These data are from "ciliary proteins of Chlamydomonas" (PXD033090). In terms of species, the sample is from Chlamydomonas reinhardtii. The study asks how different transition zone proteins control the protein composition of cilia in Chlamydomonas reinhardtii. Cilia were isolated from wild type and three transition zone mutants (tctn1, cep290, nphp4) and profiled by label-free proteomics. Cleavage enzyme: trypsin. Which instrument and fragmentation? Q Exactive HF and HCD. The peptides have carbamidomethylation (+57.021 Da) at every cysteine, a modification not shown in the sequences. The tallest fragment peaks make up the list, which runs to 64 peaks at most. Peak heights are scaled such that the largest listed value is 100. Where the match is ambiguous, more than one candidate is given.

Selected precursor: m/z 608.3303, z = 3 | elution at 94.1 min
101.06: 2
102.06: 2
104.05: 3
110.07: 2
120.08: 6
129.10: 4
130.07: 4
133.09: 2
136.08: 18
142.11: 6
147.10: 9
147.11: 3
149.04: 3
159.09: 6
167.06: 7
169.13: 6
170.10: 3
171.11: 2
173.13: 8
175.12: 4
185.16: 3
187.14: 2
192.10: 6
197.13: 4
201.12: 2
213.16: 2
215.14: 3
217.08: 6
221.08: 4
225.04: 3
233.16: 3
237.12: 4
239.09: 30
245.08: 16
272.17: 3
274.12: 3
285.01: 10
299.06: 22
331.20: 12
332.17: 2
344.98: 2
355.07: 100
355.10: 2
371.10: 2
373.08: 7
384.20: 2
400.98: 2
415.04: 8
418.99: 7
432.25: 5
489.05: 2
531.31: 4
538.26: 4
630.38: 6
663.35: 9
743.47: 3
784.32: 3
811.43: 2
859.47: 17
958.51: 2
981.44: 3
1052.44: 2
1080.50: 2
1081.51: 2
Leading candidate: KHEDWVEGVIVVTPSK
Est. probability: 90%
Mods: none
Mass error: +3.6 ppm
Cleavages seen: 7 of 15
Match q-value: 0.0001
Protein's organism: Chlamydomonas reinhardtii
Residues whose order the peaks leave open: K1-G8, P14-S15
Fragment ions: 147.11 (y1), 331.20 (y3), 432.25 (y4), 531.31 (y5), 630.38 (y6), 743.47 (y7), 981.44 (b8), 1080.50 (b9), 129.10 (y1-H2O), 102.06 (immonium E), 110.07 (immonium H), 159.09 (immonium W), 1081.51 (b9 13C)